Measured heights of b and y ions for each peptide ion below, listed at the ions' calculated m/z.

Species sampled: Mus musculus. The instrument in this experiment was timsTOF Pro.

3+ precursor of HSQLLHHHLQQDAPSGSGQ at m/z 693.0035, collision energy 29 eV
- m/z 348.1514, rel 33, label y4
- m/z 532.2361, rel 36, label y6
- m/z 579.3250, rel 58, label b5
- m/z 616.3258, rel 97, label b10^2+
- m/z 680.3551, rel 21, label b11^2+
- m/z 716.3839, rel 37, label b6
- m/z 718.3002, rel 100, label y8
- m/z 737.8685, rel 64, label b12^2+
- m/z 773.3871, rel 53, label b13^2+
- m/z 846.3588, rel 54, label y9
- m/z 853.4427, rel 67, label b7
- m/z 865.4295, rel 38, label b15^2+
- m/z 893.9402, rel 44, label b16^2+
- m/z 937.4562, rel 68, label b17^2+
- m/z 965.9670, rel 77, label b18^2+
- m/z 974.4174, rel 9, label y10

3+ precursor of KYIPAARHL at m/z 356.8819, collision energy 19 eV
- m/z 332.6981, rel 67, label y6^2+
- m/z 389.2401, rel 40, label y7^2+
- m/z 405.2496, rel 50, label b3
- m/z 425.2619, rel 19, label y3
- m/z 469.2720, rel 100, label b8^2+
- m/z 470.7718, rel 34, label y8^2+
- m/z 496.2990, rel 48, label y4
- m/z 567.3362, rel 43, label y5
- m/z 664.3889, rel 59, label y6

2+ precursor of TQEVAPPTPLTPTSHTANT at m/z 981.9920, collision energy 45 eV
- m/z 359.1561, rel 36, label b3
- m/z 406.1932, rel 25, label y4
- m/z 458.2245, rel 55, label b4
- m/z 529.2617, rel 100, label b5
- m/z 626.3144, rel 66, label b6
- m/z 723.3672, rel 42, label b7
- m/z 824.4149, rel 7, label b8
- m/z 828.3846, rel 96, label y8
- m/z 929.4323, rel 15, label y9
- m/z 1034.5516, rel 40, label b10

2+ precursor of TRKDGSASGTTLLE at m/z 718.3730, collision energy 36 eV
- m/z 374.2286, rel 71, label y3
- m/z 386.2510, rel 46, label b3
- m/z 475.2762, rel 62, label y4
- m/z 501.2780, rel 78, label b4
- m/z 558.2994, rel 85, label b5
- m/z 633.3454, rel 66, label y6
- m/z 645.3315, rel 28, label b6
- m/z 716.3686, rel 62, label b7
- m/z 720.3774, rel 84, label y7
- m/z 791.4146, rel 23, label y8
- m/z 803.4006, rel 73, label b8
- m/z 860.4221, rel 42, label b9
- m/z 935.4680, rel 100, label y10
- m/z 961.4697, rel 29, label b10
- m/z 1062.5175, rel 62, label b11